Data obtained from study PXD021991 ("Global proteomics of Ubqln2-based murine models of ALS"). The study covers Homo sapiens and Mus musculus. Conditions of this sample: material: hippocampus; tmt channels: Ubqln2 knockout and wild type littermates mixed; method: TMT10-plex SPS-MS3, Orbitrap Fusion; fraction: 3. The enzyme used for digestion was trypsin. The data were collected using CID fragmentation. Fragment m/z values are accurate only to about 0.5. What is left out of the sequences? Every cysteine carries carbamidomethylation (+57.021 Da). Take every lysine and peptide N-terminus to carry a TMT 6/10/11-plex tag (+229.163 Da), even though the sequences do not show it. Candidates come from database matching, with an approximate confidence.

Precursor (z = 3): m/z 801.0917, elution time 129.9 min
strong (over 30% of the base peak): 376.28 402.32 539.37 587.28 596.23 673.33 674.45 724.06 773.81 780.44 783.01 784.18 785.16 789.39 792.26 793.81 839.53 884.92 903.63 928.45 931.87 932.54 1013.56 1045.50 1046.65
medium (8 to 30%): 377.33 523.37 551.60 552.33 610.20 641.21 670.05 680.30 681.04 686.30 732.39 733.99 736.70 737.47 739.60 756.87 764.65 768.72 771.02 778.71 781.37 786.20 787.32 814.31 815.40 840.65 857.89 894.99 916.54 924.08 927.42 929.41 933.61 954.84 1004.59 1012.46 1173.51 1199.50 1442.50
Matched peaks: y1 +K 376.28, y2 +Y 539.37, y3 +G 596.23, y6 +QCQ 1012.46, y14^2 916.54, b6 932.54, b7 +I 1045.50, b9 +GA 1173.51, b9^2 587.28, b13^2 839.53, b14^2 +Q 903.63, b15^2 +G 931.87, b16^2 +Y 1013.56, y10-H2O^2 670.05, b16-H2O^2 1004.59, b4 or y9-H2O^2 641.21, y1 M+1 377.33, b6 M+1 933.61
Suggested sequence: LNIAYQIGASEQCQGYK - 99%
Elemental formula: C100[13C]8H171N25[15N]2O32S; Backbone bonds with an ion: 9 of 16; Measured neutral mass: 2400.253 Da; Order not shown by the fragments: L1-I3, A4-Q6, G8-A9, S10-E11, Q12-C13